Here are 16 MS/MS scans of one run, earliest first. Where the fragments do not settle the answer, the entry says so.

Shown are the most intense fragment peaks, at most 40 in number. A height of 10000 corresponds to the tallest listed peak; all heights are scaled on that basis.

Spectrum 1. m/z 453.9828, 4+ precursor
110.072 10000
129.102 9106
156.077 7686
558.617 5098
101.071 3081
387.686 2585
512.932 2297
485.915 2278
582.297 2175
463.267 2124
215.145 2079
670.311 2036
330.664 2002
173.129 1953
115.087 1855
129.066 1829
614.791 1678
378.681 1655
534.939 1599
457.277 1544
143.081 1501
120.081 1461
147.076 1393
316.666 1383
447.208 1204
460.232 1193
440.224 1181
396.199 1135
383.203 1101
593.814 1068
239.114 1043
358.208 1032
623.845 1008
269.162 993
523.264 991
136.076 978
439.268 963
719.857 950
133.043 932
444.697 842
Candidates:
1. GAKTVQGSGHQEHINIH, strong, 90%
Calculated mass: 1811.9027 Da
Organism: Homo sapiens
Assignments:
156.077 y1
269.162 y2
383.203 y3
614.791 y11^2
485.915 y13^3
129.066 b2
358.208 b4
457.277 b5
670.311 y12-NH3^2
120.081 b3-H2O^2
439.268 b5-H2O
101.071 a2
110.072 imm. H

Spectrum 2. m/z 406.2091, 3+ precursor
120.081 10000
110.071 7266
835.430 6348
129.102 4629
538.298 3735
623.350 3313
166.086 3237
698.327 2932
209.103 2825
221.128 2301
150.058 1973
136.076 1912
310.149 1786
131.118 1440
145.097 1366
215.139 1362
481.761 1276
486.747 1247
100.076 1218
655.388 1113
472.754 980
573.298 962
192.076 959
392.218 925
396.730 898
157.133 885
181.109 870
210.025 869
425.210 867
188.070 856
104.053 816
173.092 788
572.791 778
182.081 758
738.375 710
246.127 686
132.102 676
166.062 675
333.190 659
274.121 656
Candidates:
1. ATAHPDLRSTF as its M+1 isotope, very strong, 99%
Calculated mass: 1214.6044 Da
Organism: Homo sapiens
Assignments:
166.086 y1
623.350 y5
738.375 y6
835.430 y7
486.747 y8^2
572.791 y10^2
173.092 b2
145.097 a2
181.109 internal AH-CO
209.103 internal AH
310.149 internal TAH
110.071 imm. H
120.081 imm. F
573.298 y10^2 13C

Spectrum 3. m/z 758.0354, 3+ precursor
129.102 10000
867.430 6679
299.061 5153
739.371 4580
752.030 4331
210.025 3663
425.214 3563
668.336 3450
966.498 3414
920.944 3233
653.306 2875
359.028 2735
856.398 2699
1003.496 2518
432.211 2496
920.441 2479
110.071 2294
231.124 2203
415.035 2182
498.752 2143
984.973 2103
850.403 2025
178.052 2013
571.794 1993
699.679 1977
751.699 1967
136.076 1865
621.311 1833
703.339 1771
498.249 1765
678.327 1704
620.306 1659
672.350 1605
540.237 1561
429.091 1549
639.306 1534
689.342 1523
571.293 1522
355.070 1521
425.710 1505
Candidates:
1. SSKEKEIDDC[Carbamidomethyl]LVQAKDRSY as its M+1 isotope, very strong, 99%
Calculated mass: 2270.0849 Da
Organism: Homo sapiens
Assignments:
425.214 y3
540.237 y4
668.336 y5
739.371 y6
867.430 y7
966.498 y8
620.306 y10^2
856.398 y14^2
920.441 y15^2
984.973 y16^2
699.679 y17^3
432.211 b4
689.342 b6
653.306 b11^2
850.403 y7-NH3
425.710 y7-NH3^2
751.699 parent-H2O^3
752.030 parent-NH3^3
136.076 imm. Y
920.944 y15^2 13C

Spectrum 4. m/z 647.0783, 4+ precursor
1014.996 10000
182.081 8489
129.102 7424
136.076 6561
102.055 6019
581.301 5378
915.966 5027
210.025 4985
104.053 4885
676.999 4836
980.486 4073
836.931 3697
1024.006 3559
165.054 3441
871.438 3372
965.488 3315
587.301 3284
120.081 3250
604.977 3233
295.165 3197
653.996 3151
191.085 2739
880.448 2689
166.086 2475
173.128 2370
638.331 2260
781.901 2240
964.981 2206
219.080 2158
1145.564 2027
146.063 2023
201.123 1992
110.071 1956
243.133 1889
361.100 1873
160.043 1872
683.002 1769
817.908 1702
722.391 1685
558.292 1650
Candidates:
1. MAAKRAASVRQNSATESAESIEIY as its M+2 isotope, strong, 90%
Calculated mass: 2582.2759 Da
Organism: Homo sapiens
Assignments:
182.081 y1
295.165 y2
836.931 b16^2
558.292 b16^3
880.448 b17^2
587.301 b17^3
915.966 b18^2
980.486 b19^2
653.996 b19^3
1024.006 b20^2
683.002 b20^3
871.438 b17-H2O^2
1014.996 b20-H2O^2
173.128 internal SI-CO
201.123 internal SI
243.133 internal IE
102.055 imm. E
104.053 imm. M
136.076 imm. Y

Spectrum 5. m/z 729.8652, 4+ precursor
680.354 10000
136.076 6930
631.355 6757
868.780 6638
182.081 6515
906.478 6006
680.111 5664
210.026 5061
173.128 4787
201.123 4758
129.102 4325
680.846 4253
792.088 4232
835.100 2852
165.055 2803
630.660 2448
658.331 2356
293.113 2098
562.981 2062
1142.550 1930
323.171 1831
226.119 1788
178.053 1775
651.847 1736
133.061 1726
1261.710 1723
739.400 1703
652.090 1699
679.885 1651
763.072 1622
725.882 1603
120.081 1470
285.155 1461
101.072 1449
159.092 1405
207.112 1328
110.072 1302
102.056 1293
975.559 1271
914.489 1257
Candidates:
1. KKIGQQPQQPGAPPQQDYTKAWEEY as its M+1 isotope, weak, 60%
Assignments:
182.081 y1
129.102 b2^2
1261.710 b12
631.355 b12^2
679.885 b13^2
293.113 y2-H2O
226.119 internal PGA
323.171 internal PPQ
101.072 imm. Q
102.056 imm. E
136.076 imm. Y
159.092 imm. W

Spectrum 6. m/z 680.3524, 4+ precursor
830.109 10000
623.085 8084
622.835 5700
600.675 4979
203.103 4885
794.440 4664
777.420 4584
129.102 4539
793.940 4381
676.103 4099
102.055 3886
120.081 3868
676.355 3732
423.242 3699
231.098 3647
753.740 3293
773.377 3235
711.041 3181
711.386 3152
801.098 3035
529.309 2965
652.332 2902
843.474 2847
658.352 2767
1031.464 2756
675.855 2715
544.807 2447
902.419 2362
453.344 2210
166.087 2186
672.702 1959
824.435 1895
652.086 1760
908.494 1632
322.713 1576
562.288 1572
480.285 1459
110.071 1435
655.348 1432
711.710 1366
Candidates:
1. ARTSLEDEEVFEQKHVKKPEGLF as its M+2 isotope, moderate, 80%
2. ARTSLEDEEVFEQ[Deamidated]KHVKKPEGLF as its M+1 isotope, very weak, 5%
Organism: Homo sapiens
Assignments (first sequence):
166.087 y1
562.288 y5
793.940 y13^2
843.474 y14^2
529.309 b5
658.352 b6
773.377 b7
902.419 b8
1031.464 b9
102.055 imm. E
110.071 imm. H
120.081 imm. F
794.440 y13^2 13C

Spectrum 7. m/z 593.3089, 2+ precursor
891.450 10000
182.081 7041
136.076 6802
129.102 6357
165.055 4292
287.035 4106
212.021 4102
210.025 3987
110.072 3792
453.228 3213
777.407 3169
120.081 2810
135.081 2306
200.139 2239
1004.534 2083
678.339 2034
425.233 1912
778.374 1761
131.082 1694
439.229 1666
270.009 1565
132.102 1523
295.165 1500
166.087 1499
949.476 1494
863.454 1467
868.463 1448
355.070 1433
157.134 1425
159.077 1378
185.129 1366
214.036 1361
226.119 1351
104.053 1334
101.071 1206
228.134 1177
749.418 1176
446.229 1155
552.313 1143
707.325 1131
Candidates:
1. IAMHPQVNIY, very strong, 99%
Calculated mass: 1184.6012 Da
Organism: Homo sapiens
Assignments:
182.081 y1
295.165 y2
185.129 b2
453.228 b4
678.339 b6
777.407 b7
891.450 b8
446.229 b8^2
1004.534 b9
157.134 a2
425.233 a4
863.454 a8
200.139 internal QV-CO
226.119 internal PQ
228.134 internal QV
439.229 internal PQVN
552.313 internal PQVNI
101.071 imm. Q
104.053 imm. M
110.072 imm. H
136.076 imm. Y

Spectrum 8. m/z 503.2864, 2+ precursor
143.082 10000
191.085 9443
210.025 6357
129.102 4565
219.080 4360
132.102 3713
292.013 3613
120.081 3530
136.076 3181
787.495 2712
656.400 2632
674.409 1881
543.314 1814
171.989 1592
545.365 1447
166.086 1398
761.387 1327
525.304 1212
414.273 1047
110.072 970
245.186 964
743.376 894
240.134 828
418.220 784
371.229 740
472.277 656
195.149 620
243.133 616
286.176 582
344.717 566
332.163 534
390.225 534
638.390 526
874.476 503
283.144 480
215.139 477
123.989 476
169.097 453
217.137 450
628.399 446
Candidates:
1. SMLEKTALL, very strong, 99%
Calculated mass: 1004.5576 Da
Organism: Homo sapiens
Assignments:
132.102 y1
245.186 y2
545.365 y5
674.409 y6
787.495 y7
219.080 b2
332.163 b3
761.387 b7
874.476 b8
656.400 y6-H2O
743.376 b7-H2O
191.085 a2
286.176 internal TAL
371.229 internal LEK
414.273 internal KTAL
472.277 internal LEKT

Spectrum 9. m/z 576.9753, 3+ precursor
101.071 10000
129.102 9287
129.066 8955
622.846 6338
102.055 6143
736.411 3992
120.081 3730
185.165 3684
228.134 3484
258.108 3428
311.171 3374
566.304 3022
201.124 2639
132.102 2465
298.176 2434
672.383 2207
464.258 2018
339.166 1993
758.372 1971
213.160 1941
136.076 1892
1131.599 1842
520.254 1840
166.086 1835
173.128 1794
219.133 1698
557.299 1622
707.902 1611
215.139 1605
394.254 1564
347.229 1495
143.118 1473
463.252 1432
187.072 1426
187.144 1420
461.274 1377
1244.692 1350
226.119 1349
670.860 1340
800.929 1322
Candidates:
1. GAEGAVLDEAKNINKSL, very strong, 99%
Calculated mass: 1727.9054 Da
Assignments:
132.102 y1
219.133 y2
347.229 y3
461.274 y4
1131.599 y10
566.304 y10^2
1244.692 y11
622.846 y11^2
672.383 y12^2
707.902 y13^2
736.411 y14^2
800.929 y15^2
129.066 b2
258.108 b3
201.124 y2-H2O
557.299 y10-H2O^2
101.071 a2
185.165 internal VL-CO
187.072 internal EG
213.160 internal VL
228.134 internal NI
102.055 imm. E

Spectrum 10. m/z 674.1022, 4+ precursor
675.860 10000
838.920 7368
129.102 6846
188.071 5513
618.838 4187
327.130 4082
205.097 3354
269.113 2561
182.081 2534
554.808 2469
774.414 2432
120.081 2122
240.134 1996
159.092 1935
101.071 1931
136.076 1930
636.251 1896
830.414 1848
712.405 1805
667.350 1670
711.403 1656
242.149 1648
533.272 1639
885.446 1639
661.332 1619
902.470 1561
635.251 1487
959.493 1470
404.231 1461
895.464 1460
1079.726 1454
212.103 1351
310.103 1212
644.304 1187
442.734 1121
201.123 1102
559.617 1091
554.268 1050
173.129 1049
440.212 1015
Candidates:
1. KGAGPEIRDAIQNPNDIQLQEKAW as its M+2 isotope, strong, 90%
Calculated mass: 2690.3776 Da
Organism: Homo sapiens
Assignments:
205.097 y1
404.231 y3
533.272 y4
661.332 y5
774.414 y6
902.470 y7
554.808 b11^2
618.838 b12^2
675.860 b13^2
838.920 b16^2
559.617 b16^3
895.464 b17^2
959.493 b18^2
644.304 y5-NH3
885.446 y7-NH3
442.734 y7-H2O^2
240.134 b3-NH3
120.081 b3-H2O^2
667.350 b13-NH3^2
830.414 b16-NH3^2
212.103 internal NP
242.149 internal IQ
327.130 internal PND
440.212 internal PNDI
101.071 imm. Q
159.092 imm. W

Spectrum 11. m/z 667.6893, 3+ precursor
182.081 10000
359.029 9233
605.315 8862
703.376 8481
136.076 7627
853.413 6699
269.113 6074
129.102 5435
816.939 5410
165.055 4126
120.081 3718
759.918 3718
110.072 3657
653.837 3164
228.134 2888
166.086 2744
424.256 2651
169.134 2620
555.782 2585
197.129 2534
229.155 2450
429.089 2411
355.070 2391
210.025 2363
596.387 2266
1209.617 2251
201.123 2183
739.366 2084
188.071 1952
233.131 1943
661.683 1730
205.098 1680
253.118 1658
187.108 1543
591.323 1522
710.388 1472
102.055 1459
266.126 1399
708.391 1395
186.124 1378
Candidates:
1. AGRLKPDEGGEVPVLNVSY as its M+1 isotope, strong, 90%
Calculated mass: 1999.0375 Da
Organism: Homo sapiens
Assignments:
182.081 y1
269.113 y2
555.782 b11^2
1209.617 b12
605.315 b12^2
653.837 b13^2
703.376 b14^2
759.918 b15^2
816.939 b16^2
661.683 parent-NH3^3
169.134 internal VP-CO
187.108 internal VS
197.129 internal VP
228.134 internal LN
424.256 internal PVLN
102.055 imm. E
136.076 imm. Y

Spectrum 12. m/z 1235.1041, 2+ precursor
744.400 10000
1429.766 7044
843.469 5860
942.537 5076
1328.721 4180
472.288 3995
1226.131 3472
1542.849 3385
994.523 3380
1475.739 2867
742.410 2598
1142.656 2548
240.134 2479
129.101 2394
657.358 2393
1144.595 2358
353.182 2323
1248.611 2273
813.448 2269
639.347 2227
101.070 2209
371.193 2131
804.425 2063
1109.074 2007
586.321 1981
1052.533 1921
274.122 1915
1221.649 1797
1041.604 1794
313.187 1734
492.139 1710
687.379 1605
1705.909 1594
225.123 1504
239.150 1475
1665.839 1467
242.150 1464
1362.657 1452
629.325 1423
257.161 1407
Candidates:
1. LC[Carbamidomethyl]SEDASYITGETVVVGGGTPSRL as its M+1 isotope, very strong, 99%
Calculated mass: 2467.1901 Da
Organism: Homo sapiens
Assignments:
472.288 y4
687.379 y7
744.400 y8
843.469 y9
942.537 y10
1041.604 y11
1142.656 y12
1328.721 y14
1429.766 y15
1542.849 y16
1705.909 y17
274.122 b2
313.187 internal VVGG
492.139 internal C[Carbamidomethyl]SED

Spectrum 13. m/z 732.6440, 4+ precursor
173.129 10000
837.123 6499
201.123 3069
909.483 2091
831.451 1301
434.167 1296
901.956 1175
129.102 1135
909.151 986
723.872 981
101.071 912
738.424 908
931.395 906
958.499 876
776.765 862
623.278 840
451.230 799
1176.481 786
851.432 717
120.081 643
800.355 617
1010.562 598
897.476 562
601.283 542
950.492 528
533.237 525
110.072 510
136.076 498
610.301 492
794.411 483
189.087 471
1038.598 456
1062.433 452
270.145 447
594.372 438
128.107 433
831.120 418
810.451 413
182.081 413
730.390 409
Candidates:
1. TVTDPRNILLTNEQLESARKIVHDY as its M+2 isotope, strong, 90%
Calculated mass: 2924.5356 Da
Organism: Homo sapiens
Assignments:
182.081 y1
434.167 y3
533.237 y4
794.411 y13^2
851.432 y14^2
901.956 y15^2
958.499 y16^2
837.123 y21^3
909.151 y23^3
201.123 b2
897.476 b8
1010.562 b9
173.129 a2
594.372 internal PRNIL
101.071 imm. Q
110.072 imm. H
136.076 imm. Y
909.483 y23^3 13C

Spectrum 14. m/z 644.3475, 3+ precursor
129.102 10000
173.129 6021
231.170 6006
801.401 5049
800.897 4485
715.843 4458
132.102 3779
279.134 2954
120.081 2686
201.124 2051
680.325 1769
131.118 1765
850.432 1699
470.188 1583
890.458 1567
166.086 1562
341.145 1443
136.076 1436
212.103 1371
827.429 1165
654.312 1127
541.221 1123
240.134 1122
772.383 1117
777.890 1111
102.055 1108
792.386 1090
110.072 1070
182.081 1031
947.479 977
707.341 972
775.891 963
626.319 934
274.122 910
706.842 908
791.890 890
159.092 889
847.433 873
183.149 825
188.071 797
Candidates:
1. KEEKVFEPNEEALGVVL as its M+1 isotope, strong, 90%
Calculated mass: 1929.0095 Da
Organism: Homo sapiens
Assignments:
132.102 y1
231.170 y2
890.458 b7
680.325 b11^2
715.843 b12^2
772.383 b13^2
800.897 b14^2
850.432 b15^2
240.134 b2-H2O
706.842 b12-H2O^2
791.890 b14-H2O^2
792.386 b14-NH3^2
341.145 internal EPN
470.188 internal EPNE
654.312 internal PNEEAL
102.055 imm. E
120.081 imm. F
707.341 b12-H2O^2 13C
801.401 b14^2 13C

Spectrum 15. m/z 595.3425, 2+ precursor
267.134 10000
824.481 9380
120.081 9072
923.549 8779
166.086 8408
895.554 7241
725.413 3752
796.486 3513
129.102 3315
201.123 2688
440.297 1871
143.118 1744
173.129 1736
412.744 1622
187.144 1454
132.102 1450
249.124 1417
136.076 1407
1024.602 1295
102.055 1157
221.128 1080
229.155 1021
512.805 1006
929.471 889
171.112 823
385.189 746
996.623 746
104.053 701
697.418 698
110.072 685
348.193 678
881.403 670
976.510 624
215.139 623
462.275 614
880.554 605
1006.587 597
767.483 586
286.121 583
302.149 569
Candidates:
1. GILRPGMVVTF, very strong, 99%
Calculated mass: 1188.6689 Da
Organism: Homo sapiens
Assignments:
166.086 y1
267.134 y2
171.112 b2
440.297 b4
725.413 b7
824.481 b8
412.744 b8^2
923.549 b9
462.275 b9^2
1024.602 b10
512.805 b10^2
249.124 y2-H2O
348.193 y3-H2O
1006.587 b10-H2O
143.118 a2
697.418 a7
796.486 a8
895.554 a9
173.129 internal VT-CO
201.123 internal VT
286.121 internal PGM
385.189 internal PGMV
104.053 imm. M
120.081 imm. F

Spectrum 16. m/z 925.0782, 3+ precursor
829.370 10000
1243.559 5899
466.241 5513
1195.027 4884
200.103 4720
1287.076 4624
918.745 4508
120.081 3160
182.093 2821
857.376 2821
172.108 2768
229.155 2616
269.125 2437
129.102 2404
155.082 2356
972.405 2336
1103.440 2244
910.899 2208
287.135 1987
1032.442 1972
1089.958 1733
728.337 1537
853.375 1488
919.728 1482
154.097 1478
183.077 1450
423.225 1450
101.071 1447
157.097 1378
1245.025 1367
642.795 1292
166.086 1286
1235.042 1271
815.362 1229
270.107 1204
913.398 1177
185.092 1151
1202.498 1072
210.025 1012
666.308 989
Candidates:
1. QASPPLDQDDRAFEVMDEFDGRSF as its M+1 isotope, very strong, 99%
Calculated mass: 2771.2133 Da
Organism: Homo sapiens
Assignments:
166.086 y1
466.241 y4
728.337 y6
857.376 y7
972.405 y8
1103.440 y9
910.899 y15^2
1032.442 y17^2
1089.958 y18^2
1195.027 y20^2
1243.559 y21^2
829.370 y21^3
1287.076 y22^2
200.103 b2
287.135 b3
1235.042 y21-NH3^2
182.093 b2-H2O
183.077 b2-NH3
269.125 b3-H2O
270.107 b3-NH3
101.071 a1
172.108 a2
918.745 parent-H2O^3
157.097 internal SP-CO
185.092 internal SP
423.225 internal PPLD
666.308 internal PPLDQD
120.081 imm. F

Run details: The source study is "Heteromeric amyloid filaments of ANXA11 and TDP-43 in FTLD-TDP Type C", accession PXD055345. The sample is from Homo sapiens. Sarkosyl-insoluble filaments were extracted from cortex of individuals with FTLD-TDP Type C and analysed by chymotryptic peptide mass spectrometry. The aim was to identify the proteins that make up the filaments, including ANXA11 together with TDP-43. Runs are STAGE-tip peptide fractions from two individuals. Experimental condition: material: prefrontal cortex, sarkosyl-insoluble filament extract; clinical group: FTLD-TDP type C; extract: sarkosyl-insoluble, chymotrypsin digest; fraction: 3. Proteins were proteolysed with chymotrypsin. These are HCD spectra acquired on Q Exactive Plus.